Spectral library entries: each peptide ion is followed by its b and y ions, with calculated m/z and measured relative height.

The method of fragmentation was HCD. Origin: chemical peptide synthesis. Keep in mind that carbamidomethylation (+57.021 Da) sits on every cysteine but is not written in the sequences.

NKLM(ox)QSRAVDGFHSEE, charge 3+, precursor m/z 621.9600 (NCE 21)
```
243.145 [19%] b2+
364.135 [18%] y3+
522.785 [17%] b9++
580.298 [60%] b10++
617.278 [51%] y11++
682.343 [15%] b12++
705.284 [29%] y6+
750.872 [52%] b13++
754.825 [26%] y13++
794.388 [27%] b14++
811.367 [100%] y14++
820.311 [13%] y7+
```

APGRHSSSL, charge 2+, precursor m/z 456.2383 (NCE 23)
```
132.102 [45%] y1+
169.097 [70%] b2+
219.134 [16%] y2+
347.175 [23%] b7++
390.691 [45%] b8++
420.720 [100%] y8++
519.279 [8%] b5+
606.311 [5%] b6+
693.343 [11%] b7+
743.379 [14%] y7+
780.375 [62%] b8+
840.432 [13%] y8+
```

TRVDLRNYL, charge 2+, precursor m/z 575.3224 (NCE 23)
```
132.102 [3%] y1+
258.156 [5%] b2+
295.165 [4%] y2+
371.222 [8%] b6++
428.243 [4%] b7++
472.251 [96%] b4+
509.775 [15%] b8++
678.393 [100%] y5+
793.420 [4%] y6+
892.489 [10%] y7+
```